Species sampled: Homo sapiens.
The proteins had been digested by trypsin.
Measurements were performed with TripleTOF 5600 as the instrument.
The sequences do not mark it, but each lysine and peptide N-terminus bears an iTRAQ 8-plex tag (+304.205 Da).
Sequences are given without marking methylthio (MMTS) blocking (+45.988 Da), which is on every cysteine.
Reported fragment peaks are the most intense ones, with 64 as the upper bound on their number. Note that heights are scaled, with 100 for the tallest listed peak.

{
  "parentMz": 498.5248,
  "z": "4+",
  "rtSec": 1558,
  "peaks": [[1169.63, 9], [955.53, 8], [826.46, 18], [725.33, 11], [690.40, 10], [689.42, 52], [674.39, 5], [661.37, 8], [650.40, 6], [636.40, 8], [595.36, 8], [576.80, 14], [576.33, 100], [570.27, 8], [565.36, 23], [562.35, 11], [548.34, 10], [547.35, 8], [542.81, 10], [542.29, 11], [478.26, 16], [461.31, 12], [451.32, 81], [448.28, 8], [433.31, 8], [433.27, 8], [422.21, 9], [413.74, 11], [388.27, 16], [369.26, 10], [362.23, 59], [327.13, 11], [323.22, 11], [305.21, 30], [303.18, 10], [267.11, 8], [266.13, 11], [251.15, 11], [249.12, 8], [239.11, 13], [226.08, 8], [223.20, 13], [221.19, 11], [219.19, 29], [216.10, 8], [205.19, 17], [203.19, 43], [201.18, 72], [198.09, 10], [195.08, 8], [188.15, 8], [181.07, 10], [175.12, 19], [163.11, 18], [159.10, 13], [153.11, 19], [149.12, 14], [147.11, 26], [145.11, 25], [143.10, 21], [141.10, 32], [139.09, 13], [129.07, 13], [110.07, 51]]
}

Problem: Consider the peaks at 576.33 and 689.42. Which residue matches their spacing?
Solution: The peaks are 113.09 apart, matching leucine or isoleucine (L/I) with residue mass 113.08.

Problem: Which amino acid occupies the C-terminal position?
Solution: Lysine (K)

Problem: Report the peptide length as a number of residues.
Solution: Its length is 12 residues.

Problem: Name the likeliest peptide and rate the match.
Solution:
1. GVDLHEQSQQNK (confidence 0.99)

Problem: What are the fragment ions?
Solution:
m/z 110.07: imm(H)
m/z 305.21: tag ion
m/z 362.23: b1
m/z 413.74: b5 2+
m/z 433.31: a2
m/z 451.32: y1
m/z 461.31: b2
m/z 478.26: b6 2+
m/z 542.29: b7 2+
m/z 547.35: y2-H2O
m/z 548.34: a3
m/z 565.36: y2
m/z 576.33: b3
m/z 576.80: b8-H2O 2+
m/z 689.42: b4
m/z 955.53: b6

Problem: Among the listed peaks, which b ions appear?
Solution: b1, b2, b3, b4, b5, b6 and b7.

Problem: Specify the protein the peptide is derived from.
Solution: Ras-related protein Rab-5B (RAB5B, P61020), residues 198 to 209.

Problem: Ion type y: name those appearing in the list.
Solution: y1 and y2.